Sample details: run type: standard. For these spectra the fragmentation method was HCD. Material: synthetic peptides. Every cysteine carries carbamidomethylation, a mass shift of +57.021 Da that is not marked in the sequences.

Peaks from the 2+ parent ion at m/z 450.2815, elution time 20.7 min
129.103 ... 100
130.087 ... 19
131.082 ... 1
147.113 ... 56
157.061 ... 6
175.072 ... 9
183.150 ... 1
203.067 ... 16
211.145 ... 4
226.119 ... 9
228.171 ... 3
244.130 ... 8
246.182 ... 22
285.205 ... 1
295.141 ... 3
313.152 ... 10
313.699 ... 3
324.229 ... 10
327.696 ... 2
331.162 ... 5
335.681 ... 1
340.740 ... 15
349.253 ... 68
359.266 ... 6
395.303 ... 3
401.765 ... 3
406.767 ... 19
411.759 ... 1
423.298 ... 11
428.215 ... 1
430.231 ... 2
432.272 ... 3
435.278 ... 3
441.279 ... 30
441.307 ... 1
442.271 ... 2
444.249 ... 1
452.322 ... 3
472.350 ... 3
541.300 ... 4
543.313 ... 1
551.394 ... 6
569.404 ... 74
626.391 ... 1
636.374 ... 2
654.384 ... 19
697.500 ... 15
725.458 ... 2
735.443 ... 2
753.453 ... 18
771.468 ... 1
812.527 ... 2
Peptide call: SDKPLLVK
Est. probability: 99%
Mass error: -0.4 ppm | Intensity explained: 92% | Backbone bonds with an ion: 7 of 7 | Precursor neutral mass: 898.548 Da | Order not fixed by the main ion series: none
Matched peaks:
y1-H2O 129.103
y5 569.404
y6++ 349.253
y1 147.113
precursor-H2O++ 441.279
y2 246.182
y7++ 406.767
y1-NH3 130.087
b6 654.384
b7 753.453
b2 203.067
y6-NH3++ 340.740
y6 697.500
internal PLLV 423.298
internal PLL 324.229
b3-H2O 313.152
a2 175.072
internal DK 244.130
y3 359.266
b3 331.162
b5 541.300
internal PL 211.145
y2-H2O 228.171
y4 472.350
internal KPLL 452.322
b7-H2O 735.443
a7 725.458
b6++ 327.696
b6-H2O 636.374
y7 812.527
a6 626.391
b4 428.215
internal PL-CO 183.150
y5++ 285.205